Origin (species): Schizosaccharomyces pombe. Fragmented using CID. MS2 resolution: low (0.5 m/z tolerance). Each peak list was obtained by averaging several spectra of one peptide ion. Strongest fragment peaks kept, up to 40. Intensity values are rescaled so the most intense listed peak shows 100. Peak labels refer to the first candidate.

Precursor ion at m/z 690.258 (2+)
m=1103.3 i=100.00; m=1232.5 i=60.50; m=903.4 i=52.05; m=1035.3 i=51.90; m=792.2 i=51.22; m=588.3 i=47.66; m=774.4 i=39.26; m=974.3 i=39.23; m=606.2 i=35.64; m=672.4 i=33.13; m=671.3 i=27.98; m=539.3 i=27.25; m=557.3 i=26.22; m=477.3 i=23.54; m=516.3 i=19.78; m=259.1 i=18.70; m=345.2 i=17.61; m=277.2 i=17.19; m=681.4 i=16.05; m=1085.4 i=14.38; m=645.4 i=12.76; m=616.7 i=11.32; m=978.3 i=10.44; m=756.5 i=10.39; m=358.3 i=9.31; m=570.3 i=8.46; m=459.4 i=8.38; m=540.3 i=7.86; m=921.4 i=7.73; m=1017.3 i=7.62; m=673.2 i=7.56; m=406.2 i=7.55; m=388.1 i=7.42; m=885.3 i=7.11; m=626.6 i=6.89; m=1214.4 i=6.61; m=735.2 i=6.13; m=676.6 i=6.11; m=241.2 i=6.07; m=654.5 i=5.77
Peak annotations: 277.2 is y2 +EE, 406.2 is y3 +E, 477.3 is y4 +A, 606.2 is y5 +E, 735.2 is y6 +E, 792.2 is y7 +G, 921.4 is y8 +E, 978.3 is y9 +G, 1035.3 is y10 +G, 345.2 is b3 +SQE, 459.4 is b5 +GG, 588.3 is b6 +E, 645.4 is b7 +G, 774.4 is b8 +E, 903.4 is b9 +E, 974.3 is b10 +A, 1103.3 is b11 +E, 1232.5 is b12 +E, 259.1 is y2-18, 388.1 is y3-18, 1017.3 is y10-18, 570.3 is b6-18, 756.5 is b8-18, 885.3 is b9-18, 1085.4 is b11-18, 1214.4 is b12-18, 681.4 is precursor-18(2+)
Matches:
1. SQEGGEGEEAEEE 99%
Modifications: none
Elemental formula: C52H78N14O30
Monoisotopic mass: 1378.5008 Da
Share of listed intensity explained: 78%
Cleavages seen: 10 of 12
Protein's organism: Schizosaccharomyces pombe
Order taken from the database: S1-E3